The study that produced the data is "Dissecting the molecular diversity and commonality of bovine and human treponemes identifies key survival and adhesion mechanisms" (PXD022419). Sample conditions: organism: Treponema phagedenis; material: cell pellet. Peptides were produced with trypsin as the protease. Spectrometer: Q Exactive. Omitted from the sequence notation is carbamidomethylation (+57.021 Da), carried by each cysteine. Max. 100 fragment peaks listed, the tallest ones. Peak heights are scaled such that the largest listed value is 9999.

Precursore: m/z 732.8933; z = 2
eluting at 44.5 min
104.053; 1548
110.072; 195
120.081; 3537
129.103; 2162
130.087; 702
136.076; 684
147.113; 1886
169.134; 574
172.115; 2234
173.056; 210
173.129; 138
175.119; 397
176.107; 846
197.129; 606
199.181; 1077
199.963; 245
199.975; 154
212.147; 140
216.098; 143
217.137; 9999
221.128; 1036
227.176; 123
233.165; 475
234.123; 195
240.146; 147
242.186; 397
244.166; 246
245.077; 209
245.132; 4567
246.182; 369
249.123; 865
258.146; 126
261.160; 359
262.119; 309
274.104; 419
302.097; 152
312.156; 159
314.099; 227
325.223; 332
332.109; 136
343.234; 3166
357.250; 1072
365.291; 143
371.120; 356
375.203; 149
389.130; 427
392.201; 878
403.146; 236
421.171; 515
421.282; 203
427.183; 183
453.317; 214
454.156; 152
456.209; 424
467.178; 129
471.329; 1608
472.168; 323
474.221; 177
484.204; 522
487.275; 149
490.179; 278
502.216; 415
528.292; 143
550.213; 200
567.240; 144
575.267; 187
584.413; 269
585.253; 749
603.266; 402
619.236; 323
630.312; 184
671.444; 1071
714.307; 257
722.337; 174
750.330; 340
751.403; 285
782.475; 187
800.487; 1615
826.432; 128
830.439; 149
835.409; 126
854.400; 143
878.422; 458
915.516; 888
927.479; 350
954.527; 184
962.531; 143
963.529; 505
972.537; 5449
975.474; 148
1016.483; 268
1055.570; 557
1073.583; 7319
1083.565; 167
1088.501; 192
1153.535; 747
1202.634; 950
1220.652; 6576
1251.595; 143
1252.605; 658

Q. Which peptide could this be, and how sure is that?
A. MLFTGDESLKPVK, secure, 99%

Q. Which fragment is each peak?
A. Imm-M at 104.053, Imm-F at 120.081, y1-H2O at 129.103, y1-NH3 at 130.087, y1 at 147.113, PV-CO internal at 169.134, GD internal at 173.056, PV internal at 197.129, a2 at 217.137, FT-CO internal at 221.128, LF-CO internal at 233.165, LK internal at 242.186, DE internal at 245.077, b2 at 245.132, y2 at 246.182, FT internal at 249.123, LF internal at 261.160, TGD internal at 274.104, GDE internal at 302.097, DES-H2O internal at 314.099, y3-H2O at 325.223, DES internal at 332.109, y3 at 343.234, GDES internal at 389.130, b3 at 392.201, TGDE internal at 403.146, FTGD internal at 421.171, y4-H2O at 453.317, y4 at 471.329, y10-H2O²⁺ at 528.292, y5 at 584.413, y6 at 671.444, y7-H2O at 782.475, y7 at 800.487, y8 at 915.516, y9-H2O at 954.527, y9 at 972.537, y10-H2O at 1055.570, y10 at 1073.583, y11-H2O at 1202.634, y11 at 1220.652

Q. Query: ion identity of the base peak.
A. Ion: a2. m/z: 217.137. Corresponds to the first 2 residues (ML), charge 1+, minus CO.

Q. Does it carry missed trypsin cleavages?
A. No missed sites.